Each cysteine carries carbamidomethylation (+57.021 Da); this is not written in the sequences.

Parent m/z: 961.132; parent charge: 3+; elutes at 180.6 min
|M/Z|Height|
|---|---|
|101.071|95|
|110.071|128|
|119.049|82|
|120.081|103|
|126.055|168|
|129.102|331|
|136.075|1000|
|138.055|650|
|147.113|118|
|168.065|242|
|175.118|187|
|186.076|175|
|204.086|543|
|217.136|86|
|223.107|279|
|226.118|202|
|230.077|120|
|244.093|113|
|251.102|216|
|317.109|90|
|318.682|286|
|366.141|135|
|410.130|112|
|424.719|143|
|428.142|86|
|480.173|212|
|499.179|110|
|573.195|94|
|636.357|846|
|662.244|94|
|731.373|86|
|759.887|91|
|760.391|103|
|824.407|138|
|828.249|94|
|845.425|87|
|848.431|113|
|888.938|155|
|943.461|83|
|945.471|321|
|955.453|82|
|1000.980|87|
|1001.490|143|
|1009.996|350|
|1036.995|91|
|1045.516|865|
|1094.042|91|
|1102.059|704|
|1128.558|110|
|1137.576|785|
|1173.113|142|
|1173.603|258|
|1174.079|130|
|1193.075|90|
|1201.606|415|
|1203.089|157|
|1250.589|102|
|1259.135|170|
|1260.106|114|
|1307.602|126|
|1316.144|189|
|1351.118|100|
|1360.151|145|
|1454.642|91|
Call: YSNDGAALAELEEQAASANKPN[+0.9840]FRGTR, 0.99
Modified residues: deamidation on N22
Chemical formula: C121H189N37O45
Theoretical neutral mass: 2880.3638 Da
Backbone bonds with an ion: 15 of 26
Precursor neutral mass: 2880.374 Da
Peak identities: [(101.07, "imm Q"), (120.08, "imm F"), (136.08, "imm Y"), (175.12, "y1"), (223.11, "a2"), (230.08, "int ND"), (244.09, "int DGA"), (251.10, "b2"), (317.11, "int SND"), (318.68, "y5(2+)"), (424.72, "y7(2+)"), (480.17, "b4"), (636.36, "y5"), (662.24, "b7-NH3"), (759.89, "y14(2+)"), (760.39, "y14(2+) isotope"), (824.41, "y15(2+)"), (848.43, "y7"), (888.94, "y16(2+)"), (945.47, "y17(2+)"), (955.45, "precursor-NH3(3+)"), (1000.98, "y18-H2O(2+)"), (1001.49, "y18-NH3(2+)"), (1010.00, "y18(2+)"), (1037.00, "y19-NH3(2+)"), (1045.52, "y19(2+)"), (1102.06, "y20(2+)"), (1128.56, "y21-H2O(2+)"), (1137.58, "y21(2+)"), (1173.11, "y22(2+)"), (1193.08, "y23-NH3(2+)"), (1201.61, "y23(2+)"), (1250.59, "y24-NH3(2+)"), (1259.14, "y24(2+)"), (1316.14, "y25(2+)"), (1351.12, "y26-NH3(2+)")]

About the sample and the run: organism=Homo sapiens. Recorded for this sample: material: ejaculated spermatozoa. Digestion of the proteins employed trypsin. Precursors were fragmented using HCD.